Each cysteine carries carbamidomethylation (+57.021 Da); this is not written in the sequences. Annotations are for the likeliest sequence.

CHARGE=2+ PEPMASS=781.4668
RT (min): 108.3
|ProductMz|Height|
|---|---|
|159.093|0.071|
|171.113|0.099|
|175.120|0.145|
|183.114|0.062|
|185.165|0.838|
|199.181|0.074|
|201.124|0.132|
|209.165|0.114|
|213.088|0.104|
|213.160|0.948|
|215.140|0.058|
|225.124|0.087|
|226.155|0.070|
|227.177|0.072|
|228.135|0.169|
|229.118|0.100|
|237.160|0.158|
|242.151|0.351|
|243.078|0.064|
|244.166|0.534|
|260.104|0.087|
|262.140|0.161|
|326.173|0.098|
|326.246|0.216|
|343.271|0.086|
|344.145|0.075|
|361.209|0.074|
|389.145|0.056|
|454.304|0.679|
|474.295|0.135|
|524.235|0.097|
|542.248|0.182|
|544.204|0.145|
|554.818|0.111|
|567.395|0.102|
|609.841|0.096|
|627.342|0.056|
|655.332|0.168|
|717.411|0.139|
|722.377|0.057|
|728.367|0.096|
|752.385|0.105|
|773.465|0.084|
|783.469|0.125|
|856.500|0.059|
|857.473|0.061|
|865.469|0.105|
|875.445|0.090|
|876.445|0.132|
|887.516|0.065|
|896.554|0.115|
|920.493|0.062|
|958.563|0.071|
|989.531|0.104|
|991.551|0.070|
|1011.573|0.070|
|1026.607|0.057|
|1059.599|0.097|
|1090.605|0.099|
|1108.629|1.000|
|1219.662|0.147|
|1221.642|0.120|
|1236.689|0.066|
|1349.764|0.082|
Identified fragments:
  183.114 internal LS-H2O
  185.165 a2
  199.181 internal IL-CO
  201.124 internal LS
  213.088 internal PD
  213.160 b2
  226.155 y2-H2O
  227.177 internal IL
  229.118 internal DL
  242.151 internal LQ
  244.166 y2
  326.173 internal PDL
  326.246 b3
  454.304 b4
  542.248 internal PDLSE
  554.818 y10(2+)
  567.395 y5
  609.841 y11-H2O(2+)
  655.332 internal PDLSEI
  783.469 y7
  896.554 y8
  1011.573 y9
  1090.605 b10-H2O
  1108.629 b10
  1219.662 y11-NH3
  1236.689 y11
  1349.764 y12
Best candidate: VILQPDLSEIPLPK - 99%
Chemical formula: C73H124N16O21 | Theoretical neutral mass: 1560.9127 Da | Mass error: +4.1 ppm | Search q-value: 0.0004 | Source protein: Alpha-1,3-mannosyl-glycoprotein 2-beta-N-acetylglucosaminyltransferase (gly, F8WLR8) | Residues: 154-167 | Residues the ladder does not order: V1-I2, S8-E9, P11-L12, P13-K14

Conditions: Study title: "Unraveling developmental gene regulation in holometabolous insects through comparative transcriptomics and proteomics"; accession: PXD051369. This sample is of Bombyx mori origin. Conditions of this sample: material: whole animal; time: pupa, day 3 post-pupation; stage: pupa. Proteolysis: trypsin. The mass spectrometer used was Orbitrap Exploris 480, with HCD as the fragmentation method.